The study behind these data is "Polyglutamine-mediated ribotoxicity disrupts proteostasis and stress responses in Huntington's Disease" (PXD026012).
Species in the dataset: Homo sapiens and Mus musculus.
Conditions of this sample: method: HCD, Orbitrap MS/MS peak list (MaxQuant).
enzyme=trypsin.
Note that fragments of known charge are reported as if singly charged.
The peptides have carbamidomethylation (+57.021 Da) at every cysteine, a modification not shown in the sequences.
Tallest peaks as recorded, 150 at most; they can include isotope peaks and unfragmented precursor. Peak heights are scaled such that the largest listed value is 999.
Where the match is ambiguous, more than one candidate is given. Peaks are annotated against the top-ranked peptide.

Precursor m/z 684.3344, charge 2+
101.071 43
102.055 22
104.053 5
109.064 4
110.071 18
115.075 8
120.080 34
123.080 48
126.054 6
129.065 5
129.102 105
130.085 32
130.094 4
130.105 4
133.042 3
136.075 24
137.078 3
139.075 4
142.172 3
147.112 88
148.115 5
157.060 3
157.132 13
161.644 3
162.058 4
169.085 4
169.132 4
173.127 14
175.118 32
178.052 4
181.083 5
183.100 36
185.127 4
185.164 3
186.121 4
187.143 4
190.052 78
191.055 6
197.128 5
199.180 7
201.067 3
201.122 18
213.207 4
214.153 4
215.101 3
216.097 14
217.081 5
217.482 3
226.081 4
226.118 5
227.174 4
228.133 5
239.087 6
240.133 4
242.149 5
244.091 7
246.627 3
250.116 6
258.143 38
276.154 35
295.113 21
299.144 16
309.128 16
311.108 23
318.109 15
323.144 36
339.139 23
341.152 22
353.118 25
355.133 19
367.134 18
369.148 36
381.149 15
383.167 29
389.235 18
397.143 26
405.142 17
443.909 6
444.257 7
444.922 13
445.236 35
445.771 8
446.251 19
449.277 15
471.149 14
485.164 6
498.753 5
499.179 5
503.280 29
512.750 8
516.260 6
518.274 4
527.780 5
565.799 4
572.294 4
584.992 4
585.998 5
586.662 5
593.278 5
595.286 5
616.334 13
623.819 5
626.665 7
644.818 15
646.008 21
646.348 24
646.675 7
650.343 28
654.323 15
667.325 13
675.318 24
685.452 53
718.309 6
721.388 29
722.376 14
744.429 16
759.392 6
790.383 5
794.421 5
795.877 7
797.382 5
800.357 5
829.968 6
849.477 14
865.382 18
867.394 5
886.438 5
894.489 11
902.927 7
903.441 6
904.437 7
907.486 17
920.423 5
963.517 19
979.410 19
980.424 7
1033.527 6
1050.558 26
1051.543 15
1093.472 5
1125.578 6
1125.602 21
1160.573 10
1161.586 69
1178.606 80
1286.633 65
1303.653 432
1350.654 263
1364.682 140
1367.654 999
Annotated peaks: y1 +K 147.112 | y2 +E 276.154 | y3 +L 389.235 | y4 +N 503.280 | y5 +F 650.343 | y6 +A 721.388 | y7 +K 849.477 | y8 +N 963.517 | y9 +S 1050.558 | y10 +Q 1178.606 | b1 +(ac)-M(ox) 190.052 | b2 +Q 318.109 | b3 +S 405.142 | b6 +NKA 718.309 | b7 +F 865.382 | b8 +N 979.410 | y1-H2O 129.102 | y1-NH3 130.085 | y2-H2O 258.143 | y9-NH3 1033.527 | y10-NH3 1161.586 | a1 162.058 | prec-H2O++ 675.318 | prec 1367.654 | immonium Q 101.071 | immonium E 102.055 | immonium M 104.053 | immonium F 120.080 | y1-H2O iso1 130.105 | y1 iso1 148.115 | b1 iso1 191.055
Ranked matches: {"(ac)-M(ox)QSNKAFNLEK": 0.99}
Monoisotopic mass: 1366.6551 Da; Error: -0.6 ppm; Explained intensity: 47%; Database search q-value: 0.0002; Protein's organism: Mus musculus; Residues the ladder does not order: none